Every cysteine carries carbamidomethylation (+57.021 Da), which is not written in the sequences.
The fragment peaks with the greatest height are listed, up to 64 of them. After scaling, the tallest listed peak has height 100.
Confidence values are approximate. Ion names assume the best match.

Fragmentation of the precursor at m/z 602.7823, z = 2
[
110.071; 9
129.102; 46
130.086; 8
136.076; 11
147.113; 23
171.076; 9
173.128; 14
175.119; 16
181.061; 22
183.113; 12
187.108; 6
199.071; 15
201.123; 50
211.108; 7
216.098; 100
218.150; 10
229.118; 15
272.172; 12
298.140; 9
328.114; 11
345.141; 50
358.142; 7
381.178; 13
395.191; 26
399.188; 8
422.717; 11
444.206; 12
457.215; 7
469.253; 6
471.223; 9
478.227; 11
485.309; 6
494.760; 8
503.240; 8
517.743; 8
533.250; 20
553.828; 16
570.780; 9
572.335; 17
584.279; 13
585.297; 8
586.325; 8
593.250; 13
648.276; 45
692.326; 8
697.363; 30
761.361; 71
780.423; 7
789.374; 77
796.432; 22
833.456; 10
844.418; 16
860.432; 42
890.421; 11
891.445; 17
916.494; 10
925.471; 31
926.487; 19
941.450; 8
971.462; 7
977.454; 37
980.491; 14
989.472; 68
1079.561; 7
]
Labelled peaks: [(175.119, "y1 +R"), (272.172, "y2 +P"), (533.250, "y4 +M(ox)N"), (648.276, "y5 +D"), (761.361, "y6 +L"), (860.432, "y7 +V"), (989.472, "y8 +E"), (216.098, "b2 +SQ"), (345.141, "b3 +E"), (444.206, "b4 +V"), (469.253, "y4-CH4SO"), (584.279, "y5-CH4SO"), (697.363, "y6-CH4SO"), (796.432, "y7-CH4SO"), (925.471, "y8-CH4SO"), (971.462, "y8-H2O"), (199.071, "b2-NH3"), (328.114, "b3-NH3")]
Rank 1: SQEVLDM(ox)NPR
Confidence: 99%
Molecular formula: C48H81N15O19S | Cleavages seen: 7 of 9 | Order taken from the database: S1-Q2, M7-N8

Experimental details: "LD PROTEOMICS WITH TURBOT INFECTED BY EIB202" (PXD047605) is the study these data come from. Species of origin: Scophthalmus maximus. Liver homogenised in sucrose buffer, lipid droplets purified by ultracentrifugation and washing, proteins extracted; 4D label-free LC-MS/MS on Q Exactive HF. Recorded for this sample: material: liver lipid droplets; time: 48 hours post-injection; treatment: PBS injection (control). Proteolytic enzyme: trypsin. Measured on Q Exactive HF (HCD).